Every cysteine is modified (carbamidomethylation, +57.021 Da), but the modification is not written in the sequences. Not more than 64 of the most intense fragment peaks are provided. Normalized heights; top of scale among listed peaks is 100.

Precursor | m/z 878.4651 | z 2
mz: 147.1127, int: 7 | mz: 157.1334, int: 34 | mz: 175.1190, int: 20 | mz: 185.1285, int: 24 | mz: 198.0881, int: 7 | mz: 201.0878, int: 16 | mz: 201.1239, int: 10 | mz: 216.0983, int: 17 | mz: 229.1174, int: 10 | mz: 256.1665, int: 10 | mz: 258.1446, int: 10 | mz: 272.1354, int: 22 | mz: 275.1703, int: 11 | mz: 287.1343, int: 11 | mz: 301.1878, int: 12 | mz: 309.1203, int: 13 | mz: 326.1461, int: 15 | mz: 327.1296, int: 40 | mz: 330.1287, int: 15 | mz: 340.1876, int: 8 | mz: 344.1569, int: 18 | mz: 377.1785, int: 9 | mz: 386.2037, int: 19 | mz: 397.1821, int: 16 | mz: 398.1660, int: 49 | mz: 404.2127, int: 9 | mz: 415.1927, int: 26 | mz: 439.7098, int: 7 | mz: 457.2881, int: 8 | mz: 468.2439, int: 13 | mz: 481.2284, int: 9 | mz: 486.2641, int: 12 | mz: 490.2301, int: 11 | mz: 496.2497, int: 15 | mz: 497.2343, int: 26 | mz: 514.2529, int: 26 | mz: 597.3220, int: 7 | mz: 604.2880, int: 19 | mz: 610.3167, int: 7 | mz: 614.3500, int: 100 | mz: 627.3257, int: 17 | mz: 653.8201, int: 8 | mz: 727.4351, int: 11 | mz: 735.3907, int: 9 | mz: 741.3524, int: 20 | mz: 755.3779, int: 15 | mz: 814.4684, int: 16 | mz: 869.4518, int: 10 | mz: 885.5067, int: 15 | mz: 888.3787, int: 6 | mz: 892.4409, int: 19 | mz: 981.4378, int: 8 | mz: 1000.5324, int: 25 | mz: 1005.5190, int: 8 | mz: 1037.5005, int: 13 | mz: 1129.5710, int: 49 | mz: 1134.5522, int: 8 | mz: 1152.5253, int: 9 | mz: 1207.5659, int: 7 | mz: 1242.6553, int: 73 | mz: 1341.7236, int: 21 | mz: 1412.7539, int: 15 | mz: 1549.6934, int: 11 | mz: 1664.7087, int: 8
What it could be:
1. QSQAVIEDASLPLEQK [0.90]
PTMs: none
Theoretical neutral mass: 1754.9050 Da
Bond coverage: 13 of 15
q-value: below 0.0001
Protein match: IQ motif containing GTPase activating protein 2 (Iqgap2, A0A8I6AM38)
Protein positions: 1355-1370
Assigned peaks: 147.1127 (y(1)) | 275.1703 (y(2)) | 404.2127 (y(3)) | 614.3500 (y(5)) | 727.4351 (y(6)) | 814.4684 (y(7)) | 885.5067 (y(8)) | 1000.5324 (y(9)) | 1129.5710 (y(10)) | 1242.6553 (y(11)) | 1341.7236 (y(12)) | 1412.7539 (y(13)) | 216.0983 (b(2)) | 344.1569 (b(3)) | 415.1927 (b(4)) | 258.1446 (y(2)-17) | 386.2037 (y(3)-18) | 597.3220 (y(5)-17) | 198.0881 (b(2)-18) | 326.1461 (b(3)-18) | 327.1296 (b(3)-17) | 397.1821 (b(4)-18) | 398.1660 (b(4)-17) | 496.2497 (b(5)-18) | 497.2343 (b(5)-17) | 610.3167 (b(6)-17) | 869.4518 (p-18^2+) | 201.1239 (internal-SL) | 287.1343 (internal-SQA) | 340.1876 (internal-PLE) | 468.2439 (internal-PLEQ)
Another precursor seems to contribute: ALAEEVEVQDGPNEDGNMFMRPGK, charge 3, m/z 878.40; its peaks: 185.1285 (b(2)) | 256.1665 (b(3)) | 301.1878 (y(3)) | 457.2881 (y(4)) | 514.2529 (b(5)) | 735.3907 (y(6)) | 1037.5005 (y(9)) | 1152.5253 (y(10)) | 1549.6934 (y(14)) | 1664.7087 (y(15))

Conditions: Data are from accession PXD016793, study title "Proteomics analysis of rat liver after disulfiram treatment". Species sampled: Rattus norvegicus. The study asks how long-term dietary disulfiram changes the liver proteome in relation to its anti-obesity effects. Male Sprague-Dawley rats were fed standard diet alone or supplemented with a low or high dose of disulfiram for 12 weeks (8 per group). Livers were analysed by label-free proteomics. Sample details: strain: Sprague-Dawley; material: liver; treatment: disulfiram; dose: 100 mg/kg body weight; medium: standard diet; time: 12 weeks. The enzyme used for digestion was trypsin. Fragmentation: HCD; instrument: Q Exactive.